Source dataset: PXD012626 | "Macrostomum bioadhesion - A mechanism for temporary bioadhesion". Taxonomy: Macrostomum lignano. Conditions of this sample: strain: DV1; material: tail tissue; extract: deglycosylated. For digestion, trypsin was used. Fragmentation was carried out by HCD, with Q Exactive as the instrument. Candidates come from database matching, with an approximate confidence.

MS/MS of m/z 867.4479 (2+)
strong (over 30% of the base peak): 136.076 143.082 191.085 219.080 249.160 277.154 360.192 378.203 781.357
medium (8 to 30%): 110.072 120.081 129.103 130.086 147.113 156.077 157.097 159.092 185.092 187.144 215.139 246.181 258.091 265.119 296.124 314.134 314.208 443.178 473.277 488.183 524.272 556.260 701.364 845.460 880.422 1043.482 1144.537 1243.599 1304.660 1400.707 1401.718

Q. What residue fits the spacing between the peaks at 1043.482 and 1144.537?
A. Observed difference: 101.055. Matching residue: threonine (T). Residue mass: 101.048.

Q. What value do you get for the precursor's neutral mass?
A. It is 1732.881 Da, since (m/z − 1.00728) × 2 gives that value.

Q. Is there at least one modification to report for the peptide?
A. Yes, list carbamidomethylation on C10.

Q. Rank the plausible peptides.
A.
#1 LYTLVTYVPC(cam)TEFK | 0.99

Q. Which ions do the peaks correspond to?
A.
mz,ion
120.081,imm F
129.103,y1-H2O
130.086,y1-NH3
136.076,imm Y
147.113,y1
187.144,int(TL-CO)
215.139,int(TL)
249.160,a2
258.091,int(PC(cam))
265.119,int(YT)
277.154,b2
314.208,int(TLV)
360.192,b3-H2O
378.203,b3
473.277,b4-H2O
488.183,int(PC(cam)TE)
524.272,y4
781.357,y6
880.422,y7
1043.482,y8
1144.537,y9
1243.599,y10